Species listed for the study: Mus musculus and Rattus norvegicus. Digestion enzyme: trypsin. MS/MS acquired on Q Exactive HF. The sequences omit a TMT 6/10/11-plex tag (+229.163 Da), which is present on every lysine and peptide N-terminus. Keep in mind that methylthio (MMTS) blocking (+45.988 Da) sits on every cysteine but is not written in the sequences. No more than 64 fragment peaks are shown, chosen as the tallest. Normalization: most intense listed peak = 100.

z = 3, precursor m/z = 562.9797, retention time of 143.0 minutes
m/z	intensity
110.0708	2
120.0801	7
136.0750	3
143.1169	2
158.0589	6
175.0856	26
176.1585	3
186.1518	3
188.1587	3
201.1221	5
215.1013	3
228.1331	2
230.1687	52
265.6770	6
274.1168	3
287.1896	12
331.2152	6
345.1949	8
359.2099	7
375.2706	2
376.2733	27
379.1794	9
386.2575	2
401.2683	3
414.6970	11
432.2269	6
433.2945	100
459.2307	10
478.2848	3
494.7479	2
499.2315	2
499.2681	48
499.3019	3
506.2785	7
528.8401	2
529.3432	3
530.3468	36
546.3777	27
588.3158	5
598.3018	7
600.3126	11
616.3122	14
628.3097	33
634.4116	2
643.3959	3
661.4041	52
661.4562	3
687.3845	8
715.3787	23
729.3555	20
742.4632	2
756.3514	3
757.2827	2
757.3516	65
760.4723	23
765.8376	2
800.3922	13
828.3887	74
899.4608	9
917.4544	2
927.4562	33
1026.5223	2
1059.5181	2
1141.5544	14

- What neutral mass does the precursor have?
  It is 1685.917 Da, since (m/z − 1.00728) × 3 gives that value.

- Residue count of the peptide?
  Length: 12 residues.

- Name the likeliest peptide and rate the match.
  GPDEEAVVDLGK (prob. 0.99)

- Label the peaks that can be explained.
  {"215.1013": "int VD", "230.1687": "cleaved tag", "287.1896": "b1", "376.2733": "y1", "433.2945": "y2", "499.2681": "b3", "546.3777": "y3", "600.3126": "a4", "628.3097": "b4", "643.3959": "y4-H2O", "661.4041": "y4", "729.3555": "a5", "742.4632": "y5-H2O", "757.3516": "b5", "760.4723": "y5", "800.3922": "a6", "828.3887": "b6", "899.4608": "a7", "927.4562": "b7", "1026.5223": "b8", "1141.5544": "b9"}

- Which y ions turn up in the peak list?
  y1, y2, y3, y4 and y5.

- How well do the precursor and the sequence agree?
  Calc. m/z 562.9820, error -4.1 ppm.